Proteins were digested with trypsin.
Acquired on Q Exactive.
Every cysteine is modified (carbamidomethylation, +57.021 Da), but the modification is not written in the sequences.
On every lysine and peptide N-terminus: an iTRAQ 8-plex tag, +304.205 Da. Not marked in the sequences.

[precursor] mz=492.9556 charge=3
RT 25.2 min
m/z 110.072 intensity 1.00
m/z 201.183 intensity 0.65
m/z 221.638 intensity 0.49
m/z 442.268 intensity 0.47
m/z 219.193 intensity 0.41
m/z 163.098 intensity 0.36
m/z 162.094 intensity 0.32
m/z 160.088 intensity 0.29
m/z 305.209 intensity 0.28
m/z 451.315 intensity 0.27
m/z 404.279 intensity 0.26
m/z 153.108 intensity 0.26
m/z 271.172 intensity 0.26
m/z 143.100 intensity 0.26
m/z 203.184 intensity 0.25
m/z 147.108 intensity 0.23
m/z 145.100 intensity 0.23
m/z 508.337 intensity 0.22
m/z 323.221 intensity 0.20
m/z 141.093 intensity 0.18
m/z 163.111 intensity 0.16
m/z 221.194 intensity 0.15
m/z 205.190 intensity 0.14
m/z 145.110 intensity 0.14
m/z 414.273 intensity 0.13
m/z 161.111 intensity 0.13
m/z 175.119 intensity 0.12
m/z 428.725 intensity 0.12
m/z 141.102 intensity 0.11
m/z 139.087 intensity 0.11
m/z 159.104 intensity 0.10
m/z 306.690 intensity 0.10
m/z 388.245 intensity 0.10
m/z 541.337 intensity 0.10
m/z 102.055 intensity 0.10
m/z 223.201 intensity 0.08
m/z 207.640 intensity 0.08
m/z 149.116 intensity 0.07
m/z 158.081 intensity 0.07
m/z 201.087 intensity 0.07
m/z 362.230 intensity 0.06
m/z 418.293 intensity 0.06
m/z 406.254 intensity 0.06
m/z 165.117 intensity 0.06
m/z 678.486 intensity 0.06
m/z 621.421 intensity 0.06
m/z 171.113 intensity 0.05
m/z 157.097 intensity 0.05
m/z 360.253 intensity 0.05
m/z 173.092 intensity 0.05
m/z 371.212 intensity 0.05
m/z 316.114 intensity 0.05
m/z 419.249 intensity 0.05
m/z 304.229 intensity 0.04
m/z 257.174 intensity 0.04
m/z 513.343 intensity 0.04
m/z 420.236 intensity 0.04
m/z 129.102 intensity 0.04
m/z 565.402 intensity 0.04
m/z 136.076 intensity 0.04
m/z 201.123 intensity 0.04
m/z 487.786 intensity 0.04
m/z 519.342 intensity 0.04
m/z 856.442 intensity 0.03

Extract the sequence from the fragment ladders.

The 3+ precursor at m/z 492.9556 corresponds to a neutral mass of 1475.845 Da.

From the C-terminus, the y series, with water plus one proton (19.018) as its origin:
y1 451.315: +432.297 = K(+304.21)
y2 508.337: +57.022 = G
y3 621.421: +113.084 = L/I
The whole peptide (MH+) lies 855.43 above the last y ion, matching residues not identified by this step

The b series is read from the N-terminus and starts from a proton (1.007):
b1 442.268: +441.261 = H with the terminal +304.21
b2 541.337: +99.069 = V
b? 856.442: +315.105 = a gap that fits E + W (order open)
Going from the last b ion to the whole peptide (MH+ minus water): 602.40 = residues not identified by this step

Reading, N- to C-terminus: HV[315.105 Da]LGK (unresolved stretches are given as masses). Each L may be isoleucine.

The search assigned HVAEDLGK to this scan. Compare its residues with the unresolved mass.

315.105 Da is AED, whose residues add up to 315.107.
The whole peptide comes to 1475.856 Da, against 1475.845 measured.

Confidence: 0.99
Peak identities: [(102.055, "imm(E)"), (110.072, "imm(H)"), (221.638, "b_1++"), (271.172, "b_2++"), (305.209, "cleaved tag"), (306.690, "b_3++"), (316.114, "AED internal"), (371.212, "b_4++"), (414.273, "a_1+"), (428.725, "b_5++"), (442.268, "b_1+"), (451.315, "y_1+"), (508.337, "y_2+"), (513.343, "a_2+"), (541.337, "b_2+"), (621.421, "y_3+"), (856.442, "b_5+")]